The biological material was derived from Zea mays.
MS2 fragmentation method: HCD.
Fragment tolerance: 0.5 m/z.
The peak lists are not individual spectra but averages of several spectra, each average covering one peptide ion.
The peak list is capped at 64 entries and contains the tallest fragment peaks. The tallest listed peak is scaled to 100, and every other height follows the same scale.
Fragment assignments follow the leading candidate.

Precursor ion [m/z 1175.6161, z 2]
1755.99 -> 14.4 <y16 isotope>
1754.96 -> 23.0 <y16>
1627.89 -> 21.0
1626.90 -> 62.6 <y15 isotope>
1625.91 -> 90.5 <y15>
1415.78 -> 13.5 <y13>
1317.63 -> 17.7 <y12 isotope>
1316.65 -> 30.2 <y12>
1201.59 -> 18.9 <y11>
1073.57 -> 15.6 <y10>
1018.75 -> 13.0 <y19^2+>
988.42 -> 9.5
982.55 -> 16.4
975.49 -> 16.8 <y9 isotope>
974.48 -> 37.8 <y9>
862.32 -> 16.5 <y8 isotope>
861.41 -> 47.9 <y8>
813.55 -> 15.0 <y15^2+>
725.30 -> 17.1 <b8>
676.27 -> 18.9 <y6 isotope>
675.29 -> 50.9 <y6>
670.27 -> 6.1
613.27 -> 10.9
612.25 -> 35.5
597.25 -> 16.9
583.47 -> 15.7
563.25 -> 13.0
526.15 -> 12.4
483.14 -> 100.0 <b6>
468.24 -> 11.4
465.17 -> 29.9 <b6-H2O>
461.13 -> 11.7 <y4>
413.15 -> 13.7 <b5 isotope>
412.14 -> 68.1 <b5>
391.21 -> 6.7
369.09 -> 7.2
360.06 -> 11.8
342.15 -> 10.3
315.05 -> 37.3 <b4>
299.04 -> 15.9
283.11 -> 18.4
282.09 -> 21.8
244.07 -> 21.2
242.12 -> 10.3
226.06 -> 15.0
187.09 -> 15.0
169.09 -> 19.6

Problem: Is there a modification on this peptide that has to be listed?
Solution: Yes, it carries acetylation on the N-terminus.

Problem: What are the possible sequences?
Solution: [Acetyl]-ASGGPALEPLVDQVISVITNDGR, probability 0.99

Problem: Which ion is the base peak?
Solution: m/z 483.14: b6, the first 6 residues (ASGGPA), charge 1+.

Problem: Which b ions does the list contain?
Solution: b4, b5, b6 and b8.